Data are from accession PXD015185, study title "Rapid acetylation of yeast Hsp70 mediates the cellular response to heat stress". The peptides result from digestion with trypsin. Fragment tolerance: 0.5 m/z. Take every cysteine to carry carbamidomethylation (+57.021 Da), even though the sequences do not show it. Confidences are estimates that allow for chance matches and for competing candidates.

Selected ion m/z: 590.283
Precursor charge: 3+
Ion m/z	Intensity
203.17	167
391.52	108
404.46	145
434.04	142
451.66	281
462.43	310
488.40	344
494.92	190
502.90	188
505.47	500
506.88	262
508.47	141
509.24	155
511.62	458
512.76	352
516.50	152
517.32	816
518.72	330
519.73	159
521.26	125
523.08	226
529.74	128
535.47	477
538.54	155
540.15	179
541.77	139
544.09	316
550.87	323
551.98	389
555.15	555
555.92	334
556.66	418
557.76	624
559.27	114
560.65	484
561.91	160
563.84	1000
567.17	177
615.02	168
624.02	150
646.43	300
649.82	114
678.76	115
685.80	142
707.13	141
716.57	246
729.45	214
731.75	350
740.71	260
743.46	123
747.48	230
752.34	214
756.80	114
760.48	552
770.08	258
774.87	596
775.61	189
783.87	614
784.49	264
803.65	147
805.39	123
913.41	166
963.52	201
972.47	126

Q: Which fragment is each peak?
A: b2 = 203.17; y4 = 488.40; b5 = 505.47; y10^2 = 521.26; y6 = 646.43; b7 = 729.45; y14^2 = 740.71; y7 = 747.48; y15^2 = 783.87

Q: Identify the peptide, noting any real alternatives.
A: TTSTNHSVGHTASQNAR (98%)